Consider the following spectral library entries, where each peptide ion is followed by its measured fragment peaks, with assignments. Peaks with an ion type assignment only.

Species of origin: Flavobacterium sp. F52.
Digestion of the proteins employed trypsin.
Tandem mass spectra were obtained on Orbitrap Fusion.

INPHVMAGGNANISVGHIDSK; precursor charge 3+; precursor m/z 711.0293
462.251|380 b4
496.238|117 b10²⁺
531.758|376 b11²⁺
561.316|346 b5
588.783|334 b12²⁺
589.281|417 b12²⁺ M+1
635.315|536 y19³⁺
635.650|724 y19³⁺ M+1
656.340|410 y6
688.836|119 b14²⁺
689.338|141 b14²⁺ M+1
692.347|180 b6
705.347|343 prec-NH3³⁺
720.367|176 y15²⁺
755.400|653 y7
763.381|141 b7
785.882|173 y16²⁺
835.429|195 b17²⁺
842.434|999 y8
903.949|129 y18²⁺
940.448|699 b19-H2O²⁺
952.478|127 y19²⁺
Posterior probability: 99%